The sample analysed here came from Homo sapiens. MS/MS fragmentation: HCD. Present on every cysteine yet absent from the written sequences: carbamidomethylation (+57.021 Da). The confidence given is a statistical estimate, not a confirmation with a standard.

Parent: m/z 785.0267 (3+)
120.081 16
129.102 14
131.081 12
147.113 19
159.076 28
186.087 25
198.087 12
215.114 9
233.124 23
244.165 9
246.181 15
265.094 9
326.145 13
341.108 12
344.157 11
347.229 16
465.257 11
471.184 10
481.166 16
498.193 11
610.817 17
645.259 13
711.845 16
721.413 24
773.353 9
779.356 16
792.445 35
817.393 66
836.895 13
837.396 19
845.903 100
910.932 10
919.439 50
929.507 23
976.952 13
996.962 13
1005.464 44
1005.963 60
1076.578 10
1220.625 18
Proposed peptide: GTGQGDFGPNSDGSFHASSSLTVK - 0.99
Modified residues: none
Molecular formula: C99H149N29O38
Calculated monoisotopic mass: 2352.0618 Da
Mass error: -1.5 ppm
Cleavages seen: 15 of 23
Taxon: Homo sapiens
Order not fixed by the main ion series: G1-T2, G3-Q4, P9-N10, S11-D12, G13-S14, S18-L21
Interpreted peaks: y17^2 = 845.903, y16^2 = 817.393, y20^2 iso1 = 1005.963, y18^2 = 919.439, y20^2 = 1005.464, y8 = 792.445, b2 = 159.076, internal-GQ = 186.087, y7 = 721.413, y9 = 929.507, y17-NH3^2 = 837.396, y1 = 147.113, y12 = 1220.625, y12^2 = 610.817, imm F = 120.081, precursor-NH3^3 = 779.356, y3 = 347.229, y14^2 = 711.845, y2 = 246.181, y1-H2O = 129.102, y17-H2O^2 = 836.895, y19^2 = 976.952, b7-H2O = 645.259, b4-H2O = 326.145, b3-H2O = 198.087, a2 = 131.081, y9^2 = 465.257, b4 = 344.157, b6-H2O = 498.193, internal-PNSDG = 471.184, y10 = 1076.578, y18-NH3^2 = 910.932